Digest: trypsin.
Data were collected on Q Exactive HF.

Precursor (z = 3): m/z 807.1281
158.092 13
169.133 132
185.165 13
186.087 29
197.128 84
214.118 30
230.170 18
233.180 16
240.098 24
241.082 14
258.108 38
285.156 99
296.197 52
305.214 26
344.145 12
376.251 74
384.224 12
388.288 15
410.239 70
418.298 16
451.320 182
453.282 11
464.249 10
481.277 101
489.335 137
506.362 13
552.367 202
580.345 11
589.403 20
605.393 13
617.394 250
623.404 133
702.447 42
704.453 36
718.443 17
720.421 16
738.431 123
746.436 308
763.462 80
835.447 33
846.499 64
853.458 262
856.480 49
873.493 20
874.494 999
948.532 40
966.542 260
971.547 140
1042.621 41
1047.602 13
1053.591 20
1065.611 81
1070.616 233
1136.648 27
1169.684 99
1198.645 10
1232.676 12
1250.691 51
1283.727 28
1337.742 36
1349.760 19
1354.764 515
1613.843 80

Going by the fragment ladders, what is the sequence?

Precursor m/z = 807.1281, charge = 3+, neutral mass = 2418.362 Da.

y ions: C-terminus first, starting mass water plus a proton (19.018):
y1 451.320: +432.302 = K(+304.21)
y2 552.367: +101.047 = T
y3 623.404: +71.037 = A
y4 738.431: +115.027 = D
y5 853.458: +115.027 = D
y6 966.542: +113.084 = L/I
y7 1065.611: +99.069 = V
y8 1136.648: +71.037 = A
y9 1250.691: +114.043 = N
y10 1349.760: +99.069 = V
From the last y ion up to MH+: 1069.61 = a gap, left open

b ladder (N-terminus first), start = proton (1.007):
b1 376.251: +375.244 = A with the terminal +304.21
b2 489.335: +113.084 = L/I
b3 617.394: +128.059 = Q
b4 746.436: +129.042 = E
b5 874.494: +128.058 = Q
b6 971.547: +97.053 = P
b7 1070.616: +99.069 = V
b8 1169.684: +99.068 = V
b9 1283.727: +114.043 = N
b10 1354.764: +71.037 = A

The matching sequence is (tmtpro)-ALQEQPVVNAVIDDATK(tmtpro), which has a calculated mass of 2418.362 Da. The masses do not tell L from I, so that choice is not read from the ladders.

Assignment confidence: 0.99
Fragment assignments: {"158.092": "internal NA-CO", "169.133": "internal PV-CO", "186.087": "internal NA", "197.128": "internal PV", "214.118": "internal VN", "240.098": "internal QE-H2O", "258.108": "internal QE", "285.156": "internal VNA", "296.197": "internal PVV", "305.214": "tag ion", "344.145": "internal IDD", "376.251": "b1", "384.224": "internal VVNA", "410.239": "internal PVVN", "451.320": "y1", "481.277": "internal PVVNA", "489.335": "b2", "552.367": "y2", "580.345": "internal PVVNAV", "589.403": "a3", "605.393": "y3-H2O", "617.394": "b3", "623.404": "y3", "718.443": "a4", "720.421": "y4-H2O", "738.431": "y4", "746.436": "b4", "835.447": "y5-H2O", "846.499": "a5", "853.458": "y5", "856.480": "b5-H2O", "874.494": "b5", "948.532": "y6-H2O", "966.542": "y6", "971.547": "b6", "1042.621": "a7", "1047.602": "y7-H2O", "1053.591": "b7-NH3", "1065.611": "y7", "1070.616": "b7", "1136.648": "y8", "1169.684": "b8", "1232.676": "y9-H2O", "1250.691": "y9", "1283.727": "b9", "1337.742": "b10-NH3", "1349.760": "y10", "1354.764": "b10"}